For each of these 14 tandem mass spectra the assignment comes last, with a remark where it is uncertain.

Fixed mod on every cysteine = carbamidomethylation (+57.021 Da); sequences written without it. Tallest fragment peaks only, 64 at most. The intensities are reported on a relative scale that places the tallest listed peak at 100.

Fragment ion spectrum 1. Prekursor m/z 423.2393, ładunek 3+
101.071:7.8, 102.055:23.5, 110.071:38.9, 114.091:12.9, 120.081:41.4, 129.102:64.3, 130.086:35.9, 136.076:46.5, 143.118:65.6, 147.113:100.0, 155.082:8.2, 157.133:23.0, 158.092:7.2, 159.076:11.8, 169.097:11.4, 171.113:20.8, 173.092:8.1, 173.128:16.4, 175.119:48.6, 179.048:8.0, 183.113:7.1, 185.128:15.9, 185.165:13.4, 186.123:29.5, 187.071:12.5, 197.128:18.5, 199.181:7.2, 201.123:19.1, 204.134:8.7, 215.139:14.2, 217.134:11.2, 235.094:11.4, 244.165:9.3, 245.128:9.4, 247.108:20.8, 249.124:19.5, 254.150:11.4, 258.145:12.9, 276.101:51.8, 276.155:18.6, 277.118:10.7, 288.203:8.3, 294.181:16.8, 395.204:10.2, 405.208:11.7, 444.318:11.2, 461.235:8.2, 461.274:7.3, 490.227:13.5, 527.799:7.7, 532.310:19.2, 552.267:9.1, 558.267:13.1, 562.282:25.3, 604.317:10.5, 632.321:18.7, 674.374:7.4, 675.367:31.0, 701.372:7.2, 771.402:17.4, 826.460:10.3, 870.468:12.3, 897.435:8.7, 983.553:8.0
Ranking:
* NVALVGHVHHGK [very strong, 99%]
Explained peaks: 147.113 -> y1 +K | 204.134 -> y2 +G | 771.402 -> y7 | 870.468 -> y8 +V | 983.553 -> y9 +L | 527.799 -> y10++ +A | 129.102 -> y1-H2O | 130.086 -> y1-NH3 | 186.123 -> a2 | 110.071 -> imm(H)

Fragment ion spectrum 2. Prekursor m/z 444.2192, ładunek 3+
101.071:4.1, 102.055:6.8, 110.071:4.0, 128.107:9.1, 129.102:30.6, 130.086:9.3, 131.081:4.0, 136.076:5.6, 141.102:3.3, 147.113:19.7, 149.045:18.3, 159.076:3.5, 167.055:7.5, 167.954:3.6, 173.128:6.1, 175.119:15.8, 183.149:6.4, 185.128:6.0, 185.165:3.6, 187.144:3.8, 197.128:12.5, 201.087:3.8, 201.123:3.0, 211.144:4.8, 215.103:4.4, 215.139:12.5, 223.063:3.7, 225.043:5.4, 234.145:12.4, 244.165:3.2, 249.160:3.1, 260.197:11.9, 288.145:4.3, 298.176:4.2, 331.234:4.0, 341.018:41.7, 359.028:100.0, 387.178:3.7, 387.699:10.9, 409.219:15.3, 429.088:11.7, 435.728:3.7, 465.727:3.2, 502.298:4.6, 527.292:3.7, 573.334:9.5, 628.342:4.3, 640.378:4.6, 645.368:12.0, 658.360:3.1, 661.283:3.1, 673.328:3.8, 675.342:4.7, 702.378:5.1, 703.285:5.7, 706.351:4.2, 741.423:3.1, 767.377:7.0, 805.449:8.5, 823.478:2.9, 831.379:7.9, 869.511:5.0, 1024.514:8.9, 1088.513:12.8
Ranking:
* ELSAVKDEM(ox)HR [moderate, 80%]
* VPNSDGDRNIDK with an M+1 precursor [very weak, 10%]
Different peptides fit this precursor.
Explained peaks (top candidate): 175.119 -> y1 +R | 703.285 -> y5 | 831.379 -> y6 +K | 465.727 -> y7++ +V | 1088.513 -> y9 +SA | 767.377 -> y6-CH4SO | 1024.514 -> y9-CH4SO | 102.055 -> a1 | 215.139 -> a2 | 110.071 -> imm(H)

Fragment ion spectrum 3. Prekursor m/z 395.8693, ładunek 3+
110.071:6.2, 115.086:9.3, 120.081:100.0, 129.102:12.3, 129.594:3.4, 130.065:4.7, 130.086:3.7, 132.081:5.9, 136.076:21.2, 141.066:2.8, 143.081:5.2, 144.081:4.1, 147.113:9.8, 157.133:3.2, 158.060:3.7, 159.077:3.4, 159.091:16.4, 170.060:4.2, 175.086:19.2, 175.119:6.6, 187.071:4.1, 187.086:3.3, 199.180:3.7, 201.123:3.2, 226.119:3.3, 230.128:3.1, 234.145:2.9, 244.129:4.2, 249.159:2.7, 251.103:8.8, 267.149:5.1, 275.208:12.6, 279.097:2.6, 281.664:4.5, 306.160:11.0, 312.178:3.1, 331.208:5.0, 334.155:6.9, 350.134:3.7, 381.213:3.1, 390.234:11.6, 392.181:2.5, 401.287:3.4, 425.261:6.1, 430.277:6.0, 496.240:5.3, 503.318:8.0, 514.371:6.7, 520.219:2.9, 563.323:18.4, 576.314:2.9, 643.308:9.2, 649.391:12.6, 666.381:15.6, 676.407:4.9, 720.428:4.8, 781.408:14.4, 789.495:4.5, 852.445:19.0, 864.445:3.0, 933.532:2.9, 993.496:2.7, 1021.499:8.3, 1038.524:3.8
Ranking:
* FWADYIDKK [very strong, 99%]
Explained peaks: 147.113 -> y1 +K | 275.208 -> y2 +K | 390.234 -> y3 +D | 503.318 -> y4 +I | 666.381 -> y5 +Y | 781.408 -> y6 +D | 852.445 -> y7 +A | 1038.524 -> y8 +W | 334.155 -> b2 +FW | 520.219 -> b4 +AD | 129.102 -> y1-H2O | 130.086 -> y1-NH3 | 129.594 -> y2-NH3++ | 1021.499 -> y8-NH3 | 306.160 -> a2 | 159.077 -> AD-CO internal | 187.071 -> AD internal | 244.129 -> DK internal | 251.103 -> DY-CO internal | 279.097 -> DY internal | 350.134 -> ADY internal | 392.181 -> DYI internal | 120.081 -> imm(F) | 136.076 -> imm(Y) | 159.091 -> imm(W)

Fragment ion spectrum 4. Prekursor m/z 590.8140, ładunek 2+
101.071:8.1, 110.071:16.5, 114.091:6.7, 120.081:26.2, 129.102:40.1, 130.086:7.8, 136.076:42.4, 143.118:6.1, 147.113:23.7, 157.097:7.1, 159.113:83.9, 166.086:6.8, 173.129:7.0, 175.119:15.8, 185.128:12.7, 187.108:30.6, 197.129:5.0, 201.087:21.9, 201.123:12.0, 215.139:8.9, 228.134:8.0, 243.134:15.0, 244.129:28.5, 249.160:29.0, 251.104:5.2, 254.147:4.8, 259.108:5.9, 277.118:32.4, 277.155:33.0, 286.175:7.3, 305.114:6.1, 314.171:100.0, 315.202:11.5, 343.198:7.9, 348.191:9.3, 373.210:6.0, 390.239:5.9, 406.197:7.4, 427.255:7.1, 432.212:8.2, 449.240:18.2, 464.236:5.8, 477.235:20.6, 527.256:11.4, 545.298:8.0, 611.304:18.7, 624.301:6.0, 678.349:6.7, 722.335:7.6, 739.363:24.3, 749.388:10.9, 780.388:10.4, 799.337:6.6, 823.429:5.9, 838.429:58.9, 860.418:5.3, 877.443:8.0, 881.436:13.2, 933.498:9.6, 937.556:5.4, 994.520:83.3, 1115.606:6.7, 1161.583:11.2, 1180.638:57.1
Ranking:
* SVGVVQFDTTK [very strong, 99%]
Explained peaks: 147.113 -> y1 +K | 464.236 -> y4 +DTT | 611.304 -> y5 +F | 739.363 -> y6 +Q | 838.429 -> y7 +V | 994.520 -> y9 +GV | 187.108 -> b2 +SV | 244.129 -> b3 +G | 343.198 -> b4 +V | 129.102 -> y1-H2O | 130.086 -> y1-NH3 | 722.335 -> y6-NH3 | 159.113 -> a2 | 315.202 -> a4 | 101.071 -> imm(Q) | 120.081 -> imm(F)

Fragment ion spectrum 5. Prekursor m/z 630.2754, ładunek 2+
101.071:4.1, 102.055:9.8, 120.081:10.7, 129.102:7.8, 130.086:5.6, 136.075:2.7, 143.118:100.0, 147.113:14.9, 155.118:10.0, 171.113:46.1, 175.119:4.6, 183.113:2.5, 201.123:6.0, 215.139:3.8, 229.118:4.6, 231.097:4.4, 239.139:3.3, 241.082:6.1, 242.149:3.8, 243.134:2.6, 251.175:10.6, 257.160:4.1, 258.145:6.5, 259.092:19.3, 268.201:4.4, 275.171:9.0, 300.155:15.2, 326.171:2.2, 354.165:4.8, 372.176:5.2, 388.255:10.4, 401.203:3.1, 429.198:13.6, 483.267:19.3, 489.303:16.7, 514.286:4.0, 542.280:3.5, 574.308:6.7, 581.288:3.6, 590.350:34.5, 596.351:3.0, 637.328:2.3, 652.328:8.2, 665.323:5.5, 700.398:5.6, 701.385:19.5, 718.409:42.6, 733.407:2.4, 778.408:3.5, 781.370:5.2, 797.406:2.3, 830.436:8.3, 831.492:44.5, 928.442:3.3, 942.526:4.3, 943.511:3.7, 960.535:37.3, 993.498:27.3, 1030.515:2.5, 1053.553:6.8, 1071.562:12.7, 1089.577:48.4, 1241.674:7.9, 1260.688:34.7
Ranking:
* ESDFEAFASEK [strong, 90%]
Explained peaks: 147.113 -> y1 +K | 581.288 -> y5 | 652.328 -> y6 +A | 781.370 -> y7 +E | 928.442 -> y8 +F | 129.102 -> y1-H2O | 130.086 -> y1-NH3 | 258.145 -> y2-H2O | 102.055 -> a1 | 120.081 -> imm(F)

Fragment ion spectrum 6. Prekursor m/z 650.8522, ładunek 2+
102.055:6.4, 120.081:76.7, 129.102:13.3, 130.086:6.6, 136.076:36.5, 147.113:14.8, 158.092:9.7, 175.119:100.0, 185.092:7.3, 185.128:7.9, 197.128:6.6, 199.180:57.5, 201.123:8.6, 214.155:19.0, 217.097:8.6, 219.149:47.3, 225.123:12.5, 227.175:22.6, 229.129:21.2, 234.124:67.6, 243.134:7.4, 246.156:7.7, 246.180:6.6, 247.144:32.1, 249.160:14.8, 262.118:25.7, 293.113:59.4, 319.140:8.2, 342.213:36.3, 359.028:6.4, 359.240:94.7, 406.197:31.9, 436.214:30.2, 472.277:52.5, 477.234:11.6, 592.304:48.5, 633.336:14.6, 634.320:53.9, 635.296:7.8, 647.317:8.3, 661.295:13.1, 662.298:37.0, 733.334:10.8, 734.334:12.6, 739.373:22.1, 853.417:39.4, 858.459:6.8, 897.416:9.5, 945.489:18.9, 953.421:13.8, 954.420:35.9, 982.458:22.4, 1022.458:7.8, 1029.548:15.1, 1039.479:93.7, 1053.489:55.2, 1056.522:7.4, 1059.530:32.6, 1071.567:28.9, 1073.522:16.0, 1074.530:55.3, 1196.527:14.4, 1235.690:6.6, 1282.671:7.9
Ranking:
* IIESDSAIPEVK [strong, 90%]
Explained peaks: 147.113 -> y1 +K | 246.180 -> y2 +V | 472.277 -> y4 +PE | 858.459 -> y8 | 945.489 -> y9 +S | 1074.530 -> y10 +E | 227.175 -> b2 +II | 129.102 -> y1-H2O | 130.086 -> y1-NH3 | 1056.522 -> y10-H2O | 199.180 -> a2 | 102.055 -> imm(E)

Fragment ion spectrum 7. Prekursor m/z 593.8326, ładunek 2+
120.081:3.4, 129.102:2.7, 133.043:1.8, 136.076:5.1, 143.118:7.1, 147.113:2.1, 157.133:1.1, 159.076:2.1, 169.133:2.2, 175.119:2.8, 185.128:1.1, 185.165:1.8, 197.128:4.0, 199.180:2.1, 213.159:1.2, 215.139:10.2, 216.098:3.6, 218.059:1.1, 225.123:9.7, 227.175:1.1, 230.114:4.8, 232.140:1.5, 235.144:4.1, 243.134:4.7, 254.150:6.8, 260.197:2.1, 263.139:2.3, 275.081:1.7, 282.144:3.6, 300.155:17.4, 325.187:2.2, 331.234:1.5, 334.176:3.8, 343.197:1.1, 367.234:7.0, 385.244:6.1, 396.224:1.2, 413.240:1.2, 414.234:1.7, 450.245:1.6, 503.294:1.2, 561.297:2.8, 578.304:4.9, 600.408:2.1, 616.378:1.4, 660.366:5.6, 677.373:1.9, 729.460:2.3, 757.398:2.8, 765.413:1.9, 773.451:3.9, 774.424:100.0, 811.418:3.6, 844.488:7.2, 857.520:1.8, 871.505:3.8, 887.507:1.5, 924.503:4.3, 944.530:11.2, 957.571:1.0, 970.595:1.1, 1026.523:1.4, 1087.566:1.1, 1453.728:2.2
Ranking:
* ELGLPVQFQR [weak, 50%]
* ELGIPVQFQR [weak, 50%]
Leucine and isoleucine cannot be told apart here.
Explained peaks (top candidate): 175.119 -> y1 +R | 450.245 -> y3 +FQ | 578.304 -> y4 +Q | 677.373 -> y5 +V | 774.424 -> y6 +P | 887.507 -> y7 +L | 944.530 -> y8 +G | 243.134 -> b2 +EL | 300.155 -> b3 +G | 413.240 -> b4 +L | 757.398 -> y6-NH3 | 225.123 -> b2-H2O | 282.144 -> b3-H2O | 215.139 -> a2 | 385.244 -> a4 | 169.133 -> PV-CO internal | 197.128 -> PV internal | 325.187 -> PVQ internal | 367.234 -> GLPV internal | 120.081 -> imm(F)

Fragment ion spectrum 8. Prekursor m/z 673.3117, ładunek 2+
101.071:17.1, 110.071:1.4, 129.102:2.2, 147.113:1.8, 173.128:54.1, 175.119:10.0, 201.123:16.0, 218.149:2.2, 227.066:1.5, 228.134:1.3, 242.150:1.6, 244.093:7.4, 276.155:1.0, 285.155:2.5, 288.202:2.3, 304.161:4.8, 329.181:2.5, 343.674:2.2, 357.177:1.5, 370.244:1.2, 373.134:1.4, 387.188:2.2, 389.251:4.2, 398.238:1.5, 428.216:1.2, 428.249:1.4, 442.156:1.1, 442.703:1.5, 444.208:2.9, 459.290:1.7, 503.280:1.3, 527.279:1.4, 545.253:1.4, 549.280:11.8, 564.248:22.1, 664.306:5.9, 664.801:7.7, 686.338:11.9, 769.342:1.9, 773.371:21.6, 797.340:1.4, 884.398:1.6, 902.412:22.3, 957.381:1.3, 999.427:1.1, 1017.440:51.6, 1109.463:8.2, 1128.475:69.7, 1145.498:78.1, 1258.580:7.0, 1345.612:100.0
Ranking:
* SIQDESHCTIR [very strong, 99%]
Explained peaks: 175.119 -> y1 +R | 288.202 -> y2 +I | 389.251 -> y3 +T | 549.280 -> y4 +C | 686.338 -> y5 +H | 343.674 -> y5++ | 773.371 -> y6 +S | 387.188 -> y6++ | 902.412 -> y7 +E | 1017.440 -> y8 +D | 1145.498 -> y9 +Q | 1258.580 -> y10 +I | 201.123 -> b2 +SI | 329.181 -> b3 +Q | 444.208 -> b4 +D | 797.340 -> b7 +ESH | 884.398 -> y7-H2O | 442.703 -> y7-H2O++ | 999.427 -> y8-H2O | 1128.475 -> y9-NH3 | 564.248 -> y9-H2O++ | 173.128 -> a2 | 769.342 -> a7 | 664.306 -> precursor-H2O++ | 664.801 -> precursor-NH3++ | 1345.612 -> precursor | 242.150 -> IQ internal | 244.093 -> QD internal | 357.177 -> IQD internal | 373.134 -> QDE internal | 101.071 -> imm(Q) | 110.071 -> imm(H)

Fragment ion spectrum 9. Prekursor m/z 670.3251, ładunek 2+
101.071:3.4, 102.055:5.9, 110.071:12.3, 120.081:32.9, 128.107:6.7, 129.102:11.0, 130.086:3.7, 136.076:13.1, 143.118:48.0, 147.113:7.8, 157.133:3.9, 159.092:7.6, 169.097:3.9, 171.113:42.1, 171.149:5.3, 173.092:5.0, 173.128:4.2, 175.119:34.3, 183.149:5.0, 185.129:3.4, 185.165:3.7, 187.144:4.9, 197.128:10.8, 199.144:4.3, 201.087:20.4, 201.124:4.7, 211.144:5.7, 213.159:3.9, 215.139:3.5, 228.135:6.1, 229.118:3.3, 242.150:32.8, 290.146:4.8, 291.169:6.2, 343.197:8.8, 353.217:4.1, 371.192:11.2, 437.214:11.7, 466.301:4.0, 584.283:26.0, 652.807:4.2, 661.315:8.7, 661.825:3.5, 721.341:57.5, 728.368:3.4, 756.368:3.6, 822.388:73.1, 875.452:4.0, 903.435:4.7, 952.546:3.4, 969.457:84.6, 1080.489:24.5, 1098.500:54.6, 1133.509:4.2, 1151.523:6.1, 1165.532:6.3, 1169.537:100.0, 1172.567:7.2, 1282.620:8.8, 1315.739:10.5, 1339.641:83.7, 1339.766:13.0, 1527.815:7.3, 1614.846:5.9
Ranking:
* GLAEFTHFFDR [very strong, 99%]
Explained peaks: 175.119 -> y1 +R | 290.146 -> y2 +D | 437.214 -> y3 +F | 584.283 -> y4 +F | 721.341 -> y5 +H | 822.388 -> y6 +T | 969.457 -> y7 +F | 1098.500 -> y8 +E | 1169.537 -> y9 +A | 1282.620 -> y10 +L | 171.113 -> b2 +GL | 242.150 -> b3 +A | 371.192 -> b4 +E | 756.368 -> b7 +FTH | 903.435 -> b8 +F | 1165.532 -> b10 +FD | 1080.489 -> y8-H2O | 1151.523 -> y9-H2O | 143.118 -> a2 | 343.197 -> a4 | 728.368 -> a7 | 661.315 -> precursor-H2O++ | 1339.641 -> precursor | 157.133 -> LA-CO internal | 173.092 -> AE-CO internal | 185.129 -> LA internal | 201.087 -> AE internal | 102.055 -> imm(E) | 110.071 -> imm(H) | 120.081 -> imm(F)

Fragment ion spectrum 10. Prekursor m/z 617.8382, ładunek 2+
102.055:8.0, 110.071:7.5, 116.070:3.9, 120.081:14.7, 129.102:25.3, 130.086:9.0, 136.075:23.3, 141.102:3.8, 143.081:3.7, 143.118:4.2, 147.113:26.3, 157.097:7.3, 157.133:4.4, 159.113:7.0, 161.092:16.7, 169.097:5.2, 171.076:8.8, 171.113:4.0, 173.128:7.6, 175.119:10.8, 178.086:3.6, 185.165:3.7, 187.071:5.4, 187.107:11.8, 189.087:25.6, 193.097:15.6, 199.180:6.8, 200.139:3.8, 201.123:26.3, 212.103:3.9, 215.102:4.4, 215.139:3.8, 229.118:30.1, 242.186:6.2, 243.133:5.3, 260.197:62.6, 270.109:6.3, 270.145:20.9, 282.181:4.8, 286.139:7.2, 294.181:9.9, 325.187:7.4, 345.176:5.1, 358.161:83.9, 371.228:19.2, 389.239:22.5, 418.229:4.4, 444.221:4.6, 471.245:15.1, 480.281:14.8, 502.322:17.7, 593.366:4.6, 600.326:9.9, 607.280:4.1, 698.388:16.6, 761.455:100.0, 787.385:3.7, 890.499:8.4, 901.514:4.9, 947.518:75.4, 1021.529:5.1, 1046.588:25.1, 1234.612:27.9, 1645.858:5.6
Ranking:
* TSVGEPAISVFK [very strong, 99%]
Explained peaks: 147.113 -> y1 +K | 294.181 -> y2 +F | 480.281 -> y4 +SV | 593.366 -> y5 +I | 761.455 -> y7 +PA | 890.499 -> y8 +E | 947.518 -> y9 +G | 1046.588 -> y10 +V | 189.087 -> b2 +TS | 345.176 -> b4 +VG | 129.102 -> y1-H2O | 130.086 -> y1-NH3 | 171.076 -> b2-H2O | 270.145 -> b3-H2O | 161.092 -> a2 | 282.181 -> PAI internal | 286.139 -> VGE internal | 371.228 -> AISV internal | 102.055 -> imm(E) | 120.081 -> imm(F)

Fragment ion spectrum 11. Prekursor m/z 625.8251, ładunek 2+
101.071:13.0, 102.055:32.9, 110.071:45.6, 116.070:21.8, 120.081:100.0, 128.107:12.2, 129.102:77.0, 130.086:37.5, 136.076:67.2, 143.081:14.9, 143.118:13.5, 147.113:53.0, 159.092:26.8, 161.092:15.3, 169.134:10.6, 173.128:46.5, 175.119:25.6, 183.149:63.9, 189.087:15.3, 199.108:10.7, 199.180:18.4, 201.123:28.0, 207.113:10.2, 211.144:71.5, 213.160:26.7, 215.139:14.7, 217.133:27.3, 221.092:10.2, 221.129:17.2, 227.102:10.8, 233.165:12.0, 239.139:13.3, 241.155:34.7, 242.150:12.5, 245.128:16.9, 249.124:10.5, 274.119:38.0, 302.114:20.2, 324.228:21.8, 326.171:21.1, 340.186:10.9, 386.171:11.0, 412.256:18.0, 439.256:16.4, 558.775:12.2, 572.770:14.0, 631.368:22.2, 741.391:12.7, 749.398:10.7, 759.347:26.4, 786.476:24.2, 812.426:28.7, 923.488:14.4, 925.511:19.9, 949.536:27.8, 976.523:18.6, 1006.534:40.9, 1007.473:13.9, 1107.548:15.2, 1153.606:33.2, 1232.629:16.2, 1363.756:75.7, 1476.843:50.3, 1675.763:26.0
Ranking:
* DWYGILQIDK [strong, 90%]
Explained peaks: 147.113 -> y1 +K | 786.476 -> y7 | 949.536 -> y8 +Y | 302.114 -> b2 +DW | 129.102 -> y1-H2O | 130.086 -> y1-NH3 | 274.119 -> a2 | 101.071 -> imm(Q) | 136.076 -> imm(Y) | 159.092 -> imm(W)

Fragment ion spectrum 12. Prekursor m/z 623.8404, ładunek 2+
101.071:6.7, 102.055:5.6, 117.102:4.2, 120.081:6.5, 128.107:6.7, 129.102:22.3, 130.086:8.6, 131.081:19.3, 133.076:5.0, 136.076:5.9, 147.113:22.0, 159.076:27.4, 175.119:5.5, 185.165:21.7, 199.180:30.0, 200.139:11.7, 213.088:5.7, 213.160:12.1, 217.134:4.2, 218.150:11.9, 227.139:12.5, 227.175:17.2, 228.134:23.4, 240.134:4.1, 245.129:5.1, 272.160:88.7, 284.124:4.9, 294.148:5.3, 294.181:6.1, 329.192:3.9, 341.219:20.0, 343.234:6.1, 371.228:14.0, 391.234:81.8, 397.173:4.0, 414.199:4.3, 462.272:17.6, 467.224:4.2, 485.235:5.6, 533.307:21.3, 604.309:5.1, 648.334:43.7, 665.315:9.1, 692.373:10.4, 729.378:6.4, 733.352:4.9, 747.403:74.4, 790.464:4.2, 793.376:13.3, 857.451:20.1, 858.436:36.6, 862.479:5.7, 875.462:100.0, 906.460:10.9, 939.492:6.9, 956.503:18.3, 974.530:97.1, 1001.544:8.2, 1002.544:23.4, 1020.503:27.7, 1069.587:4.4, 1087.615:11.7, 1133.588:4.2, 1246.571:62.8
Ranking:
* ILNLQEEIM(ox)K [strong, 90%]
Explained peaks: 147.113 -> y1 +K | 294.148 -> y2 +M(ox) | 665.315 -> y5 +EEI | 793.376 -> y6 +Q | 906.460 -> y7 +L | 1020.503 -> y8 +N | 1133.588 -> y9 +L | 227.175 -> b2 +IL | 341.219 -> b3 +N | 129.102 -> y1-H2O | 130.086 -> y1-NH3 | 343.234 -> y3-CH4SO | 729.378 -> y6-CH4SO | 956.503 -> y8-CH4SO | 1069.587 -> y9-CH4SO | 199.180 -> a2 | 101.071 -> imm(Q) | 102.055 -> imm(E)

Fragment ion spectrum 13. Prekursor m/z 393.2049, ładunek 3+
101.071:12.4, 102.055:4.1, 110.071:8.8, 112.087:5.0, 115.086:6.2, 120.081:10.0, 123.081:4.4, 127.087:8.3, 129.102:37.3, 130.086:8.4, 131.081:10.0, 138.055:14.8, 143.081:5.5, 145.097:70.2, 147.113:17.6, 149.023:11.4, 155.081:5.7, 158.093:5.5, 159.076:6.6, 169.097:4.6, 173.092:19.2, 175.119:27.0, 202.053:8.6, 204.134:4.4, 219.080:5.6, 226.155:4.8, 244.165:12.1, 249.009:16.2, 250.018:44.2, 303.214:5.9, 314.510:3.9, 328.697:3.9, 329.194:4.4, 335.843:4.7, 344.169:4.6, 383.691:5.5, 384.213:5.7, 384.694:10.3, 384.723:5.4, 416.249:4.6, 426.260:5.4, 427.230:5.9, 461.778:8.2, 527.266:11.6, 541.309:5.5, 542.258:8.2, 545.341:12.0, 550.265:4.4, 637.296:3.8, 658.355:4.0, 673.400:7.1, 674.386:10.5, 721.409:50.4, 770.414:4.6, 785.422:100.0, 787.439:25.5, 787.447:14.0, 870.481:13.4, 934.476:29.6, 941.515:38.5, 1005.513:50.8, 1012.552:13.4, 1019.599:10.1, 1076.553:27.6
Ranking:
* TAAM(ox)NQEIKR [very strong, 99%]
Explained peaks: 175.119 -> y1 +R | 303.214 -> y2 +K | 545.341 -> y4 +EI | 673.400 -> y5 +Q | 787.439 -> y6 +N | 934.476 -> y7 +M(ox) | 1005.513 -> y8 +A | 335.843 -> y8+++ | 1076.553 -> y9 +A | 173.092 -> b2 +TA | 158.093 -> y1-NH3 | 770.414 -> y6-NH3 | 870.481 -> y7-CH4SO | 941.515 -> y8-CH4SO | 1012.552 -> y9-CH4SO | 155.081 -> b2-H2O | 145.097 -> a2 | 101.071 -> imm(Q) | 102.055 -> imm(E) | 112.087 -> imm(R-NH3)

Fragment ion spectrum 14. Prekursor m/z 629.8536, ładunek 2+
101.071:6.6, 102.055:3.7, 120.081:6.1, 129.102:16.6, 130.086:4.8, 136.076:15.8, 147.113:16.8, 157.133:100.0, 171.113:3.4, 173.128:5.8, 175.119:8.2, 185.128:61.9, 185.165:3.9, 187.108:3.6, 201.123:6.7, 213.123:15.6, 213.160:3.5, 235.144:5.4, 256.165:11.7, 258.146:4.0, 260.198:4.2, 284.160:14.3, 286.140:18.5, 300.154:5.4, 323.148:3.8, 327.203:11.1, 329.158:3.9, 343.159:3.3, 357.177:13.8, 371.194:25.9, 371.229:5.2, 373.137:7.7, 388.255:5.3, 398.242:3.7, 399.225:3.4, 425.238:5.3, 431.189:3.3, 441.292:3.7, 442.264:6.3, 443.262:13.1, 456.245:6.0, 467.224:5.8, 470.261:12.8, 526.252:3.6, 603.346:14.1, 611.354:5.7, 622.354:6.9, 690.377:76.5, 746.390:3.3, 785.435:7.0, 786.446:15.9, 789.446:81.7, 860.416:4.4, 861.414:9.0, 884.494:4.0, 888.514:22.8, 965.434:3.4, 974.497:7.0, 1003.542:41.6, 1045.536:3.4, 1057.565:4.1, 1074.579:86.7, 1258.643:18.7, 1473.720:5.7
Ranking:
* AIADVVSSQQLK [very strong, 99%]
Explained peaks: 147.113 -> y1 +K | 260.198 -> y2 +L | 388.255 -> y3 +Q | 603.346 -> y5 +SQ | 690.377 -> y6 +S | 789.446 -> y7 +V | 888.514 -> y8 +V | 1003.542 -> y9 +D | 1074.579 -> y10 +A | 185.128 -> b2 +AI | 256.165 -> b3 +A | 371.194 -> b4 +D | 470.261 -> b5 +V | 129.102 -> y1-H2O | 130.086 -> y1-NH3 | 371.229 -> y3-NH3 | 157.133 -> a2 | 442.264 -> a5 | 187.108 -> VS internal | 286.140 -> ADV internal | 300.154 -> IAD internal | 399.225 -> IADV internal | 431.189 -> SSQQ internal | 101.071 -> imm(Q)

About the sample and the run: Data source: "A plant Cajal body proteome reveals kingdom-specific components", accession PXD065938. Species: Nicotiana benthamiana. Peptides were produced with trypsin as the protease. Fragments with a clear isotope pattern were recalculated as singly charged ions.